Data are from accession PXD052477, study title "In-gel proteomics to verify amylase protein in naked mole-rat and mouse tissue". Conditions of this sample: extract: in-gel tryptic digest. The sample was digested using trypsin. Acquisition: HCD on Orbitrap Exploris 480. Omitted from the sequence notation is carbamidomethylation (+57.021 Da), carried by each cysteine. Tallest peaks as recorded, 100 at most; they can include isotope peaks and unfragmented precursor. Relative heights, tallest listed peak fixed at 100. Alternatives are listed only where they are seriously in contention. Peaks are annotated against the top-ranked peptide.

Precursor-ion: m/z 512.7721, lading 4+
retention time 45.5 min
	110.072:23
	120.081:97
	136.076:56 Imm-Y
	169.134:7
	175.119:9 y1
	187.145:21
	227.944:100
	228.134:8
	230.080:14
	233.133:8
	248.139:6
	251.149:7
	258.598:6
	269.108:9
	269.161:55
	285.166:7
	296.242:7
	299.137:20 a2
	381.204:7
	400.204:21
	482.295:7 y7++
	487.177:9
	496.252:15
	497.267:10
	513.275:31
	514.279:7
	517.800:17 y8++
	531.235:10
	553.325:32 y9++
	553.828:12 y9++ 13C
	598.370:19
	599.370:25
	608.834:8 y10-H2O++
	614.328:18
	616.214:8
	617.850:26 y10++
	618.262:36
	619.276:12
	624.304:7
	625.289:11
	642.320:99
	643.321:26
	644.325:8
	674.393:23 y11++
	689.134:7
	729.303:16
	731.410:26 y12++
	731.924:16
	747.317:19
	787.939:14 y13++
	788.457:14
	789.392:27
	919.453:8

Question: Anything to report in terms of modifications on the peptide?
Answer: Modified: yes (oxidation on M3).

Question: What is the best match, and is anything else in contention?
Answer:
* YYM[+15.9949]LNIEAAKDLLYRR, 0.99

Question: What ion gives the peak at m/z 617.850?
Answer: m/z 617.850, ion y10++, the last 10 residues (EAAKDLLYRR), charge 2+.

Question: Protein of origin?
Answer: Sorting nexin-5 (Snx5, Q9D8U8, Mus musculus), residues 297 to 312; the same sequence is also encoded elsewhere (other genes: 2).